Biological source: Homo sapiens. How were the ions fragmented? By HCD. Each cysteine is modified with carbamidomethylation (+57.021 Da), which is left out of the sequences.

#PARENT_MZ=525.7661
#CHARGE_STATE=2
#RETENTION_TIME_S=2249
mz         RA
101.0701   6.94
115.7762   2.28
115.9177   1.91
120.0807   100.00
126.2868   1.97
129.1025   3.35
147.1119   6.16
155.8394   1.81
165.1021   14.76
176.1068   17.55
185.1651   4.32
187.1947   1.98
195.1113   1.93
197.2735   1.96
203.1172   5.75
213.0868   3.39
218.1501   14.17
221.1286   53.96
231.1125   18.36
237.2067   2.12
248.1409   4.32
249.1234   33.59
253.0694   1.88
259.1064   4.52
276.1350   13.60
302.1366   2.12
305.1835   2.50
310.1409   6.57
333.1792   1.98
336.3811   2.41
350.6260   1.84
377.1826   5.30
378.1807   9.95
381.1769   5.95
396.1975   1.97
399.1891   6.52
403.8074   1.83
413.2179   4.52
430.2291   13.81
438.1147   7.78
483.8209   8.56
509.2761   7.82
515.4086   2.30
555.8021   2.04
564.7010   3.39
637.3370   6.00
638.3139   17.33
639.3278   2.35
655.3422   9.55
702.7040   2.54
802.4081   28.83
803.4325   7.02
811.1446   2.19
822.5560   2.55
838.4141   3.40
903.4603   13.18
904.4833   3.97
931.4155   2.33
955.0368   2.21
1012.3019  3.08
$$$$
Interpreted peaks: 147.1119 y1+ +K | 218.1501 y2+ +A | 333.1792 y3+ +D | 430.2291 y4+ +P | 655.3422 y6+ +QP | 802.4081 y7+ +F | 903.4603 y8+ +T | 249.1234 b2+ +FT | 396.1975 b3+ +F | 129.1025 y1-H2O+ | 509.2761 y5-H2O+ | 637.3370 y6-H2O+ | 638.3139 y6-NH3+ | 231.1125 b2-H2O+ | 378.1807 b3-H2O+ | 221.1286 a2+ | 195.1113 int. PP | 213.0868 int. PD | 248.1409 int. FQ-CO | 276.1350 int. FQ | 310.1409 int. PPD | 377.1826 int. TFQ | 381.1769 int. PPDA | 101.0701 Imm-Q | 120.0807 Imm-F
Proposed peptide: FTFQPPDAK [99%]
PTMs: none
Chemical formula: C50H71N11O14
Monoisotopic mass: 1049.5182 Da
Precursor error: -0.5 ppm
Bonds covered: 7 of 8
Measured neutral mass: 1049.518 Da
Residues the ladder does not order: Q4-P5